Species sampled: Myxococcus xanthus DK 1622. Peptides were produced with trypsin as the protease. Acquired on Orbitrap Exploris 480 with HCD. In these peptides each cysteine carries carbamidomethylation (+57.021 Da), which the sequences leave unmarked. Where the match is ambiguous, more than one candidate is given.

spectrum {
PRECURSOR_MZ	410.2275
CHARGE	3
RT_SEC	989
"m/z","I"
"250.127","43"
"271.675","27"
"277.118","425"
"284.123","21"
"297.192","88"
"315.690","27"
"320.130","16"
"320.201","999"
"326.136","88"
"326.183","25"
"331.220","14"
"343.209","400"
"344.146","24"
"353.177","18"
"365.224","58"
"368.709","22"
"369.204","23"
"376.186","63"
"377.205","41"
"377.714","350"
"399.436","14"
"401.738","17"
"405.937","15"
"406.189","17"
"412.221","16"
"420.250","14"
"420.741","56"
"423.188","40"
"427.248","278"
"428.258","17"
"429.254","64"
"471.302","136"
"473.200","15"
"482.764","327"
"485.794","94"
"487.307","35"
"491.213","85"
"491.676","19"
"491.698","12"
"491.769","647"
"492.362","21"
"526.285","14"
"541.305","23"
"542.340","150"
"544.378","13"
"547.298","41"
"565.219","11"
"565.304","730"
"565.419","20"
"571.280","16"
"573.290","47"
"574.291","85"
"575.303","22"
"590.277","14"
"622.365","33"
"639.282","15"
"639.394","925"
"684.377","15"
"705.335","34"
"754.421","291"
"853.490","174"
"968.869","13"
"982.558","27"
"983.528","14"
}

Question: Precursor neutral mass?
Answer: Applying (m/z − 1.00728) × 3 yields 1227.661 Da.

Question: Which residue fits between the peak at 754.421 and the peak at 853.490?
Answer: The spacing of 99.069 matches valine (V), whose residue mass is 99.068.

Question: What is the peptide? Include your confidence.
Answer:
* VFEVDPAKPAR: near certain

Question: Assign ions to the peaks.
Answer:
343.209: y3
471.302: y4
542.340: y5
271.675: y5++
639.394: y6
320.201: y6++
754.421: y7
377.714: y7++
853.490: y8
427.248: y8++
491.769: y9++
565.304: y10++
377.205: y10+++
376.186: b3
590.277: b5
983.528: b9
326.183: y3-NH3
622.365: y6-NH3
368.709: y7-H2O++
369.204: y7-NH3++
482.764: y9-H2O++
277.118: int FE
284.123: int DPA
297.192: int PAK
326.136: int EVD-H2O
344.146: int EVD
412.221: int DPAK
491.213: int FEVD